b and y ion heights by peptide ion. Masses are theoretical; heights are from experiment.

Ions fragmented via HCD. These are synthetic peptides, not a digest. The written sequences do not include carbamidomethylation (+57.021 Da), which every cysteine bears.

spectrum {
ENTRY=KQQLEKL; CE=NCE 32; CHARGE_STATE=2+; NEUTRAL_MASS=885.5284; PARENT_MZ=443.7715
       MZ    height assignment
  132.102     0.500        y1
  257.161     0.222        b2
  260.197     1.000        y2
  378.224     0.111      b6++
  385.219     0.333        b3
  389.239     0.333        y3
  498.303     0.444        b4
  502.324     0.222        y4
  627.346     0.833        b5
  630.382     0.389        y5
  755.441     0.278        b6
  758.441     0.500        y6
}

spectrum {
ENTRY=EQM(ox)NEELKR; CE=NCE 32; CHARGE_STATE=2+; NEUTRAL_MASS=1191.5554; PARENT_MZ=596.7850
       MZ    height assignment
  175.119     1.000        y1
  258.108     0.268        b2
  303.214     0.393        y2
  416.298     0.339        y3
  468.234     0.339      y7++
  532.264     0.250      y8++
  545.341     0.625        y4
  674.383     0.518        y5
  788.426     0.804        y6
  935.461     0.428        y7
}

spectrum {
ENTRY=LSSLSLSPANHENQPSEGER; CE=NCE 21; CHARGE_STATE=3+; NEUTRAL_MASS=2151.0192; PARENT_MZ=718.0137
       MZ    height assignment
  201.123     0.210        b2
  288.155     0.100        b3
  337.659     0.020      y6++
  361.183     0.010        y3
  401.239     0.100        b4
  488.271     0.090        b5
  591.760     0.010     y10++
  601.356     0.060        b6
  648.782     0.010     y11++
  674.310     0.140        y6
  684.300     0.020     y12++
  688.388     0.040        b7
  732.827     0.630     y13++
  739.865     0.050     b14++
  776.343     0.860     y14++
  832.885     0.500     y15++
  876.401     1.000     y16++
  916.412     0.020        y8
  932.943     0.170     y17++
  976.459     0.400     y18++
 1019.975     0.170     y19++
}

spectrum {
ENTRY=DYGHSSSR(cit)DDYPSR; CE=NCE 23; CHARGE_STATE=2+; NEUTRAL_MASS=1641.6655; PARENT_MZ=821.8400
       MZ    height assignment
  359.204     0.450        y3
  473.178     0.580        b4
  522.267     0.950        y4
  560.210     0.380        b5
  637.294     0.300        y5
  647.242     0.100        b6
  654.284     0.510     y11++
  682.795     0.610     y12++
  752.321     0.310        y6
  764.327     1.000     y13++
  996.438     0.090        y8
 1006.386     0.170        b9
 1083.470     0.250        y9
 1121.413     0.620       b10
 1170.502     0.610       y10
 1284.476     0.280       b11
}

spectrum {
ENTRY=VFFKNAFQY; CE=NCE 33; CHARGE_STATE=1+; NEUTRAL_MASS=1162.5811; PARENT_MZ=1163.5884
       MZ    height assignment
  247.144     1.000        b2
  310.140     0.090        y2
  394.213     0.280        b3
  457.208     0.050        y3
  522.307     0.130        b4
  636.350     0.730        b5
  707.388     0.740        b6
  770.383     0.310        y6
  854.456     0.370        b7
  917.452     0.230        y7
  982.515     0.220        b8
 1064.520     0.050        y8
}

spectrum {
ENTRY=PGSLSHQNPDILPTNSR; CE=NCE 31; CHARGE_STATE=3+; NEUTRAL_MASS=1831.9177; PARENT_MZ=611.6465
       MZ    height assignment
  155.081     0.030        b2
  242.114     0.030        b3
  287.651     0.200      y5++
  344.193     0.030      y6++
  354.177     0.080      b7++
  376.194     0.010        y3
  411.199     0.120      b8++
  459.725     0.010      b9++
  477.242     0.050        y4
  506.775     0.010      y9++
  517.239     0.830     b10++
  573.781     0.160     b11++
  574.294     1.000        y5
  579.289     0.040        b6
  630.323     0.010     b12++
  687.378     0.220        y6
  696.355     0.020     y12++
  707.347     0.040        b7
  800.462     0.140        y7
  821.390     0.110        b8
  868.440     0.060     y16++
  915.489     0.050        y8
 1012.542     0.150        y9
 1033.470     0.140       b10
 1126.585     0.050       y10
 1146.554     0.080       b11
 1259.638     0.040       b12
}

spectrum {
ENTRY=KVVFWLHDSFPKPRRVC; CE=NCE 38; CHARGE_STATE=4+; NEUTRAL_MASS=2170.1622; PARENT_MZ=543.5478
       MZ    height assignment
  179.048     0.310        y1
  228.171     0.040        b2
  278.117     0.020        y2
  327.239     0.020        b3
  344.190     0.020      y5++
  421.221     0.010    y10+++
  434.218     0.070        y3
  456.763     0.120      y7++
  466.907     0.440    y11+++
  474.307     0.030        b4
  504.602     0.100    y12+++
  513.282     0.020      b8++
  530.298     0.060      y8++
  566.628     0.110    y13+++
  573.814     0.970      y9++
  615.651     0.120    y14+++
  631.327     0.740     y10++
  648.674     0.050    y15+++
  660.387     0.050        b5
  678.859     0.030     b11++
  687.372     0.040        y5
  699.857     1.000     y11++
  756.399     0.580     y12++
  773.471     0.030        b6
  849.438     0.360     y13++
  912.520     0.040        y7
  922.972     0.210     y14++
  972.507     0.020     y15++
 1146.620     0.040        y9
}